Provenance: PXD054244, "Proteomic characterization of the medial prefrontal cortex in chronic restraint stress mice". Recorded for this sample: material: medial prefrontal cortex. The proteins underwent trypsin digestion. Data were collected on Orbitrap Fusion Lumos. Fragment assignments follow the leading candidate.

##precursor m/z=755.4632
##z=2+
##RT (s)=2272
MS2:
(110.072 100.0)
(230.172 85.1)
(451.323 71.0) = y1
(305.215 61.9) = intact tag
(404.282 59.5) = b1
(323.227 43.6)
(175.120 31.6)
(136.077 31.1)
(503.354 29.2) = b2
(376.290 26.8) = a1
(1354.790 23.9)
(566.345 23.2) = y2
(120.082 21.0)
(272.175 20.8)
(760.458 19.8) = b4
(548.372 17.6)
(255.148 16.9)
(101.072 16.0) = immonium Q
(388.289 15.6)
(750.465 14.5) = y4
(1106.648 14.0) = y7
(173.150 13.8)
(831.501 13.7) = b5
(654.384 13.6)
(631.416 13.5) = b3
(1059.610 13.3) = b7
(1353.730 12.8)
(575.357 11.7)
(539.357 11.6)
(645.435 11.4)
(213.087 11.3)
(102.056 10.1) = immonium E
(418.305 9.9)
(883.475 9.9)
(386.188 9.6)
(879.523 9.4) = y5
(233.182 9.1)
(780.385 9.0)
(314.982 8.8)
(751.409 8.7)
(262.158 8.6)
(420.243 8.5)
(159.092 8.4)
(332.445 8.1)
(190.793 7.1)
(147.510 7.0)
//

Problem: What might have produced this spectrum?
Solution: {"(+304.21)-VVQEALDK(+304.21)": "confident"}

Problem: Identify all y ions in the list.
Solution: y1, y2, y4, y5 and y7.